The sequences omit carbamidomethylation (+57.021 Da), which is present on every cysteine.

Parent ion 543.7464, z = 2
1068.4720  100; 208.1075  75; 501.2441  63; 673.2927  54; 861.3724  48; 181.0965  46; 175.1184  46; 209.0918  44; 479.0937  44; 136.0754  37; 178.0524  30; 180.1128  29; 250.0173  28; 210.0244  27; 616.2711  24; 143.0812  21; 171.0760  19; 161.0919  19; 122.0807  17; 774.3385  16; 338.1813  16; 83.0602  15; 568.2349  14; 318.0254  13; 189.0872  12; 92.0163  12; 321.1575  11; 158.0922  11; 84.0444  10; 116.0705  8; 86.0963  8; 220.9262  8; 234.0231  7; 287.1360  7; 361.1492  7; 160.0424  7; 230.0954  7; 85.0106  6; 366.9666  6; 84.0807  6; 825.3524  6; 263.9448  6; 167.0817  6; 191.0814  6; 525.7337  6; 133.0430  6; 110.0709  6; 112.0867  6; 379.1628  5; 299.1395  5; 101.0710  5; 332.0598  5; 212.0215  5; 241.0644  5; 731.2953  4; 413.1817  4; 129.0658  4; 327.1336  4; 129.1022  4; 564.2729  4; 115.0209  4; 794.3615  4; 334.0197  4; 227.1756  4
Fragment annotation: y(1) 175.1184 | y(2) 338.1813 | y(3) 501.2441 | y(4) 616.2711 | y(5) 673.2927 | y(6) 774.3385 | y(7) 861.3724 | y(1)-NH3 158.0922 | y(2)-NH3 321.1575 | y(6)-NH3++ 379.1628 | b(2)-H2O 208.1075 | b(2)-NH3 209.0918 | b(6)-H2O 568.2349 | b(7)-H2O 731.2953 | a(1) 101.0710 | int ST-CO 161.0919 | int ST-H2O 171.0760 | int ST 189.0872 | int YY-CO 299.1395 | int YY 327.1336 | imm(Q-NH3) 84.0444 | imm(R-NH3) 112.0867 | imm(Y) 136.0754
Candidate sequences:
* QPSTGDYYR [confident]
PTMs: none; Formula: C47H67N13O17; Monoisotopic mass: 1085.4778 Da; Precursor mass error: +0.4 ppm; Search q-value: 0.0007; Precursor neutral mass: 1085.478 Da

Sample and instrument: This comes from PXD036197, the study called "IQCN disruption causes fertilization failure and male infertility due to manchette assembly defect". Source species: Mus musculus. Sample details: strain: C57BL/6J; material: testis; time: 8 weeks of age; extract: calmodulin immunoprecipitation eluate. Cleavage enzyme: trypsin. MS/MS acquired on Q Exactive HF. Fragment m/z values are singly charged equivalents where a charge could be assigned, and as recorded otherwise.